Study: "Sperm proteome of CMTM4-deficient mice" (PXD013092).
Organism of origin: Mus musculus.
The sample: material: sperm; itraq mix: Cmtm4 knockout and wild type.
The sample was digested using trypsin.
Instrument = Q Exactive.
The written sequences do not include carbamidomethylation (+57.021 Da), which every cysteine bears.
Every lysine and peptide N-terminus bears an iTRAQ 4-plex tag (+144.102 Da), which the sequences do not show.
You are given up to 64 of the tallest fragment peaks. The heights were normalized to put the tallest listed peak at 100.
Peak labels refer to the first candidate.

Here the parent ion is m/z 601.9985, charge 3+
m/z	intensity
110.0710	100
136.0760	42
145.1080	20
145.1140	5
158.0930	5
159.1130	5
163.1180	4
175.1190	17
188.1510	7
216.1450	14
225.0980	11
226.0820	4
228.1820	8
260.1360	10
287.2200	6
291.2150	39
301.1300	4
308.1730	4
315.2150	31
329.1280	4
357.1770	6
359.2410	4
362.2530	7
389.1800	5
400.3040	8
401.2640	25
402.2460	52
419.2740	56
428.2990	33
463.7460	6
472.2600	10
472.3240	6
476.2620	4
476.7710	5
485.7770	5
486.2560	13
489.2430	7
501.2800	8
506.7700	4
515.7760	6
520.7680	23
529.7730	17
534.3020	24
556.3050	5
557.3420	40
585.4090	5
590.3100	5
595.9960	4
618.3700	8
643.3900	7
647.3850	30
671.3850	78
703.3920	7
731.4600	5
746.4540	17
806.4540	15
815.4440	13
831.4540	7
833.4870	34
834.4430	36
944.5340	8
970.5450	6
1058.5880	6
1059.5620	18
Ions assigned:
* 110.0710 = H immonium
* 136.0760 = Y immonium
* 145.1080 = tag ion
* 188.1510 = a1
* 216.1450 = b1
* 225.0980 = internal HS
* 287.2200 = a2
* 291.2150 = y1
* 301.1300 = internal YH
* 315.2150 = b2
* 357.1770 = internal LEN
* 400.3040 = a3
* 401.2640 = y2-H2O
* 402.2460 = y2-NH3
* 419.2740 = y2
* 428.2990 = b3
* 476.7710 = y7-H2O(2+)
* 485.7770 = y7(2+)
* 486.2560 = b7(2+)
* 520.7680 = b8-H2O(2+)
* 529.7730 = b8(2+)
* 534.3020 = y3
* 557.3420 = b4
* 595.9960 = p-H2O(3+)
* 643.3900 = a5
* 647.3850 = y4
* 671.3850 = b5
* 746.4540 = y5
* 806.4540 = a6
* 833.4870 = y6
* 834.4430 = b6
* 970.5450 = y7
Interpretation: AVLENYHSVLDQK
Assignment confidence: 99%
Modified residues: only the fixed ones; Calculated mass: 1802.9770 Da; Source protein: Beta-glucuronidase (Gusb, P12265); Residues: 560-572; Organism: Mus musculus; Precursor neutral mass: 1802.974 Da